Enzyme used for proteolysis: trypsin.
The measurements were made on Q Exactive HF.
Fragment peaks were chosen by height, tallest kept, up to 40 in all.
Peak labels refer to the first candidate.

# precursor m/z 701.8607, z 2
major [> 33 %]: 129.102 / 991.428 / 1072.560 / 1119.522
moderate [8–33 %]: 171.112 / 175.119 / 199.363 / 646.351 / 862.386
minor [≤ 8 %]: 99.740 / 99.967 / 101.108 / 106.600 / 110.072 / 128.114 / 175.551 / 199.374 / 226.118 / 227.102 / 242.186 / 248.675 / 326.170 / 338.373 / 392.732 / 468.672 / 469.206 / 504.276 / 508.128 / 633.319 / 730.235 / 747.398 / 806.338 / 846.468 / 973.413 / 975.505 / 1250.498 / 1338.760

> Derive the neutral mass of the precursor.
1401.707 Da, obtained as 2 × (m/z − 1.00728).

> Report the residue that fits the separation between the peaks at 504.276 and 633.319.
For a gap of 129.043, the match is glutamate (E), with residue mass 129.043.

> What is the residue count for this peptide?
A total of 12 residues.

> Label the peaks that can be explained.
175.119 y1, 504.276 y4, 633.319 y5, 862.386 y7, 991.428 y8, 1119.522 y9, 171.112 b2, 973.413 y8-H2O, 101.108 K immonium

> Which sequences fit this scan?
VAIKENDEETVR (99%)

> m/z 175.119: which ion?
It is y1 at m/z 175.119: the last residue (R), charge 1+.

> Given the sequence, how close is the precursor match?
Using the theoretical m/z of 701.8623, one obtains an error of -2.2 ppm.

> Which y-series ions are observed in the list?
y1, y4, y5, y7, y8 and y9.

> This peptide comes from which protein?
phospholipase A2 (A0A5K4FAR8), residues 172 to 183.